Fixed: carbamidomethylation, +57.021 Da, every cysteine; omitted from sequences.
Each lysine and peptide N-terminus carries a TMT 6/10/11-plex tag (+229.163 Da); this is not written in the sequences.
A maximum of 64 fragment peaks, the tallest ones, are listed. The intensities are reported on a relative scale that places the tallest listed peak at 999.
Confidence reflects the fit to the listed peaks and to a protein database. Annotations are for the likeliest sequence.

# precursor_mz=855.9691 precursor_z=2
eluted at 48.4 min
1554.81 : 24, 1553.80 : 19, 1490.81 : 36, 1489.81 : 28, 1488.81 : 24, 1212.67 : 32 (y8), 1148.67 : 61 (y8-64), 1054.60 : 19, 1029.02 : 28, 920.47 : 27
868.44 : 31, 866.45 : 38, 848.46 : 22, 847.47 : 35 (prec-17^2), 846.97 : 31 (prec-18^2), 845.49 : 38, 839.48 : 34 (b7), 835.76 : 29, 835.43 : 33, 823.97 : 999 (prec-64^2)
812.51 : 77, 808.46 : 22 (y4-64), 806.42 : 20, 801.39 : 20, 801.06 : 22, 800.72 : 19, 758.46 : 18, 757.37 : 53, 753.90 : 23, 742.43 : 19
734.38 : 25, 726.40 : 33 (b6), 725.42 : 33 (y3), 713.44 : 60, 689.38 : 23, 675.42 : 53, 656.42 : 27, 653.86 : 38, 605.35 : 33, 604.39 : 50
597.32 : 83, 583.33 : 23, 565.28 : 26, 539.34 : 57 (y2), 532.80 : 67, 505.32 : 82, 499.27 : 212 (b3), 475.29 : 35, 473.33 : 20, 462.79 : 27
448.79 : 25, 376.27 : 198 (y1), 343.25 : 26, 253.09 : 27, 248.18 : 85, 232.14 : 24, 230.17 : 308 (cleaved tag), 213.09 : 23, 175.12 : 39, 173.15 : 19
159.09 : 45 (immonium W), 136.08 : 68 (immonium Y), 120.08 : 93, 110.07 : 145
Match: PGDGGLLM[+15.9949]WYK
Reliability: confident
PTMs: oxidation on M8
Elemental formula: C74[13C]8H125N15[15N]2O20S
Theoretical neutral mass: 1709.9217 Da
Error: +1.2 ppm
Matched intensity: 54%
Cleavages seen: 6 of 10
Taxon: Oceanidesulfovibrio marinus
Neutral mass: 1709.924 Da

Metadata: Taxon: Oceanidesulfovibrio marinus. Sample details: run type: fraction series; strain: CS1; material: cells. Proteolysis: trypsin. Fragmentation was carried out by HCD, with Q Exactive Plus as the instrument.